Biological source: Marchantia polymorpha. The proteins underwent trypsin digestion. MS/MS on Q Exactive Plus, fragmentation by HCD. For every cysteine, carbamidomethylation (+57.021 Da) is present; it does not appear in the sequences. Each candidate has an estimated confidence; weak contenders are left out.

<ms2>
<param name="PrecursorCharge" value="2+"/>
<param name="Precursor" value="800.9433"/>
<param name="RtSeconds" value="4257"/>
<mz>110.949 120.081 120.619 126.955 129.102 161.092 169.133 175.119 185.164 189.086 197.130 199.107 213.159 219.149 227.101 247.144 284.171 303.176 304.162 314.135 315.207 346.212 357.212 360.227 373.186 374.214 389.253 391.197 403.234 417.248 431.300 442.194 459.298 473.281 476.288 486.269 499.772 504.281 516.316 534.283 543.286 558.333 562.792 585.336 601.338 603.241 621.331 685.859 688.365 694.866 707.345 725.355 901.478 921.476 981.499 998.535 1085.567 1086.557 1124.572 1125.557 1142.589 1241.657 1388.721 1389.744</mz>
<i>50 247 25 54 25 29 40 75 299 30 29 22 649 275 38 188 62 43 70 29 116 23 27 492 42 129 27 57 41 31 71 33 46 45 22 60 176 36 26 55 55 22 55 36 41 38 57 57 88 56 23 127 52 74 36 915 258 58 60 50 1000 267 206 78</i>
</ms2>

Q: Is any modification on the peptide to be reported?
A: No, there is none to report.

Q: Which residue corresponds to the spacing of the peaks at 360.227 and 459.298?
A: Peak-to-peak difference 99.071; matches valine (V), residue mass 99.068.

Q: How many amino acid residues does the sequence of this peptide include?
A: Number of residues: 15.

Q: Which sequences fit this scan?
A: IVFVGSPVNSQVAQR
Confidence in the match: 99%

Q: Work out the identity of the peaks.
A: immonium F (120.081) | internal-PV-CO (169.133) | y1 (175.119) | a2 (185.164) | internal-PV (197.130) | b2 (213.159) | internal-VF-CO (219.149) | internal-VF (247.144) | y2 (303.176) | internal-FVG (304.162) | internal-VFV (346.212) | b3 (360.227) | y3 (374.214) | internal-FVGS (391.197) | internal-VFVG (403.234) | a4 (431.300) | b4 (459.298) | y4 (473.281) | y9++ (499.772) | b5 (516.316) | y10-H2O++ (534.283) | y10++ (543.286) | y11-H2O++ (562.792) | b6-H2O (585.336) | y5 (601.338) | y12++ (621.331) | y13-H2O++ (685.859) | y6 (688.365) | y13++ (694.866) | y8 (901.478) | y9-NH3 (981.499) | y9 (998.535) | y10 (1085.567) | y11-H2O (1124.572) | y11-NH3 (1125.557) | y11 (1142.589) | y12 (1241.657) | y13 (1388.721)

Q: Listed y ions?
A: y1, y2, y3, y4, y5, y6, y8, y9, y10, y11, y12 and y13.